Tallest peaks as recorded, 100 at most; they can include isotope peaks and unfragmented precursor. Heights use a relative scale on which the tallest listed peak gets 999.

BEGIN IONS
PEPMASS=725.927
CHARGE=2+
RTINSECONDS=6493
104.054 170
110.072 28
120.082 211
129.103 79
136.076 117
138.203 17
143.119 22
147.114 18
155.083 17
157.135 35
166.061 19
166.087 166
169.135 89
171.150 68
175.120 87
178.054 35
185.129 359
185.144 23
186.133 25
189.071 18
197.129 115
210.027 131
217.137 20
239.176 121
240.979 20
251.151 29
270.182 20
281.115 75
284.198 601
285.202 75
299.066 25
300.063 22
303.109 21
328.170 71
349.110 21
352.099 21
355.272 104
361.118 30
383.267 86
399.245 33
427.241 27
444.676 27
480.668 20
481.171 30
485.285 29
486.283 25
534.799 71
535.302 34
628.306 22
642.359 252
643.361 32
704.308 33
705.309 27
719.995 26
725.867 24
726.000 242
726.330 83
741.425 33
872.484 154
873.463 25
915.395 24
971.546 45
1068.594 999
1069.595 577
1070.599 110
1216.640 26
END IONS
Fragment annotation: 175.120: y1, 642.359: y6, 741.425: y7, 971.546: y9, 1068.594: y10, 534.799: y10 2+, 185.129: b2, 284.198: b3, 383.267: b4, 157.135: a2, 355.272: a4, 155.083: internal PG, 169.135: internal VP-CO, 197.129: internal VP, 270.182: internal AVV, 328.170: internal PVM, 427.241: internal VPVM, 104.054: imm M, 186.133: b2 isotope, 285.202: b3 isotope, 535.302: y10 2+ isotope, 643.361: y6 isotope, 1069.595: y10 isotope, 1070.599: y10 2nd isotope
Peptide candidates:
- LAVVPVMVPGLAER (prob. 99%)
Chemical formula: C66H115N17O17S
Theoretical neutral mass: 1449.8378 Da
Matched intensity: 65%
Cleavages seen: 7 of 13
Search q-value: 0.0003
Neutral mass: 1449.839 Da
Residues whose order the peaks leave open: L1-A2, V6-M7, P9-E13

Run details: Enzyme used for proteolysis: trypsin. Data were collected on Q Exactive.